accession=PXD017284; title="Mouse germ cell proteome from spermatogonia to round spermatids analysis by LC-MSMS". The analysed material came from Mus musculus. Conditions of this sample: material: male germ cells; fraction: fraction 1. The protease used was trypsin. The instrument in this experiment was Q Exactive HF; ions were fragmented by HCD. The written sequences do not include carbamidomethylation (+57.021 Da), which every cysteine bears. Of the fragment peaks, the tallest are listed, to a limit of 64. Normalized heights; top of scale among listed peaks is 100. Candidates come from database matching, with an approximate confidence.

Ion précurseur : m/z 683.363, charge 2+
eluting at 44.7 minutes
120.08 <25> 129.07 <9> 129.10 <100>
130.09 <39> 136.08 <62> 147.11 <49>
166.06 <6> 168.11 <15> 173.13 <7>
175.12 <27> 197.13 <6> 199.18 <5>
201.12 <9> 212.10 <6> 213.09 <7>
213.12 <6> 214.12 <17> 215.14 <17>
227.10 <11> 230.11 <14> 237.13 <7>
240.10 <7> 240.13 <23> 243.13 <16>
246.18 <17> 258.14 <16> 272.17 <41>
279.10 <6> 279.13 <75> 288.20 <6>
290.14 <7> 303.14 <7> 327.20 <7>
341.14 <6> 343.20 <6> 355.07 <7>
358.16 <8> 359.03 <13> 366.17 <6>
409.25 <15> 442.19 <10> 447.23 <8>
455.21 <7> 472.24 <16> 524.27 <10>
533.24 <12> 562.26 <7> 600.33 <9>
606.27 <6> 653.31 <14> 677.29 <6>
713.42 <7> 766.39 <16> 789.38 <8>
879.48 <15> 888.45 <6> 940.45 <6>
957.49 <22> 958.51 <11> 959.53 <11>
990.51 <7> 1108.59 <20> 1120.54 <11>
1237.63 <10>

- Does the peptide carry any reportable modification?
  Negative.

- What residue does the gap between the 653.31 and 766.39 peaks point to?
  A residue mass of 113.08, that of leucine or isoleucine (L/I), matches the observed gap of 113.08.

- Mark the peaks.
  129.10	y1-H2O
136.08	Y immonium
147.11	y1
130.09	y1-NH3
240.13	b2-H2O
957.49	b8
1108.59	y9
246.18	y2
472.24	internal ETQL
258.14	b2
766.39	y6
409.25	y3
879.48	y7
653.31	y5
1120.54	b9
1237.63	y10
524.27	y4
600.33	b5
358.16	internal LED
713.42	b6
990.51	y8-NH3
343.20	internal TQL
940.45	b8-NH3

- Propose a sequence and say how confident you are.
  KETQLLEDYVK (confidence 99%)

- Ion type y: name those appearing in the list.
  y1, y2, y3, y4, y5, y6, y7, y9 and y10.

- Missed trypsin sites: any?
  1 missed, following K1.